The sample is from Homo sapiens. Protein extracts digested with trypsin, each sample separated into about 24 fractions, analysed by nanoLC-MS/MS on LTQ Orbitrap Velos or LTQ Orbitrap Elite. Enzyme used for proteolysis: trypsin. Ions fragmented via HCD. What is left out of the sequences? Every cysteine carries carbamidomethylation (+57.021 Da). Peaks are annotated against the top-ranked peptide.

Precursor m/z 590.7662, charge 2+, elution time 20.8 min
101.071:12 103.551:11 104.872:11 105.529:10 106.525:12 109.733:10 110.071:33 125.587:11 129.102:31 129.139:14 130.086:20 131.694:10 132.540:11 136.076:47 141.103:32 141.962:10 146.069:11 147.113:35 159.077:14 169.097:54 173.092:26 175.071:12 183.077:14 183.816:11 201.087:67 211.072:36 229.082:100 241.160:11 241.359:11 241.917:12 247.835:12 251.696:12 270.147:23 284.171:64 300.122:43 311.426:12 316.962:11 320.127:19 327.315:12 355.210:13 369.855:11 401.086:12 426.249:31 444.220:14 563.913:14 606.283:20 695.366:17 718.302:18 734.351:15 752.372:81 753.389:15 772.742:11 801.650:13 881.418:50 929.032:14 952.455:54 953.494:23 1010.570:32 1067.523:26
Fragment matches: 110.071 -> immonium H | 129.102 -> y1-H2O | 130.086 -> y1-NH3 | 136.076 -> immonium Y | 147.113 -> y1 | 201.087 -> a2 | 211.072 -> b2-H2O | 229.082 -> b2 | 284.171 -> y2 | 300.122 -> b3 | 355.210 -> y3 | 426.249 -> y4 | 752.372 -> y6 | 881.418 -> y7 | 952.455 -> y8
Leading candidate: [Acetyl]-ADAEYYAAHK
P(correct): 0.99
Molecular formula: C53H73N13O18; Mass error: -1.5 ppm; Share of listed intensity explained: 51%; Backbone bonds with an ion: 7 of 9; Organism: Homo sapiens; Stretches of unproven order: A1-D2